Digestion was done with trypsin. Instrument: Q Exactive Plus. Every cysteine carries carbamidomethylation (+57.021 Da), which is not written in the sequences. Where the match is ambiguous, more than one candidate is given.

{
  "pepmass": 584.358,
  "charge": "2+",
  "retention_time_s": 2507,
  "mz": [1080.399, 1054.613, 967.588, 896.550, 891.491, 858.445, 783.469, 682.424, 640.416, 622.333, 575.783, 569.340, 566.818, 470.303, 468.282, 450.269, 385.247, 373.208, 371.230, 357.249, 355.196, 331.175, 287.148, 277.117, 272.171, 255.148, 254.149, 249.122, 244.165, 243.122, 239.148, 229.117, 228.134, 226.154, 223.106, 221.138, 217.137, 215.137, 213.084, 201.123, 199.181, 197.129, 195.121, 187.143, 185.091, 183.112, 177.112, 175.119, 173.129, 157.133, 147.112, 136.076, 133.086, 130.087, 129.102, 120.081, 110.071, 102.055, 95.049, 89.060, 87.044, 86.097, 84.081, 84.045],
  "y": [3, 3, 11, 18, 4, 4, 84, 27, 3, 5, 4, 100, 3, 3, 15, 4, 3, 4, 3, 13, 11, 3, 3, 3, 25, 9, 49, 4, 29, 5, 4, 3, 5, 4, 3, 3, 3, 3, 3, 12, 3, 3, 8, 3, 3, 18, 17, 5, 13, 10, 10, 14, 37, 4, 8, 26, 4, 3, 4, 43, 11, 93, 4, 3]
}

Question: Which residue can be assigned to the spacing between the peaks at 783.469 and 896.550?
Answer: The interval measures 113.081 and matches leucine or isoleucine (L/I), residue mass 113.084.

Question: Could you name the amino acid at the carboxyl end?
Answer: R, that is, arginine.

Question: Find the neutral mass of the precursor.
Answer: The m/z less the proton mass (1.00728), all multiplied by 2, is 1166.701 Da.

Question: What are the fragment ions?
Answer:
y1 +R: 175.12
y2 +P: 272.17
y5 +PSI: 569.34
y6 +L: 682.42
y9 +AIT: 967.59
y10 +S: 1054.61
b2 +LS: 201.12
b4 +AI: 385.25
b8: 783.47
b9 +I: 896.55
y2-NH3: 255.15
b2-H2O: 183.11
b3-H2O: 254.15
b5-H2O: 468.28
a2: 173.13
a3: 244.17
a4: 357.25
internal PS: 185.09
internal IT-CO: 187.14
internal IT-H2O: 197.13
internal IT: 215.14
internal SAIT: 373.21
L/I immonium: 86.10

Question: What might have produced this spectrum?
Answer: LSAITLPSIPR
Estimated probability: 0.99

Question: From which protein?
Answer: Uncharacterized protein (NEZAVI_LOCUS8108, A0A9P0HAI0), residues 1325 to 1335.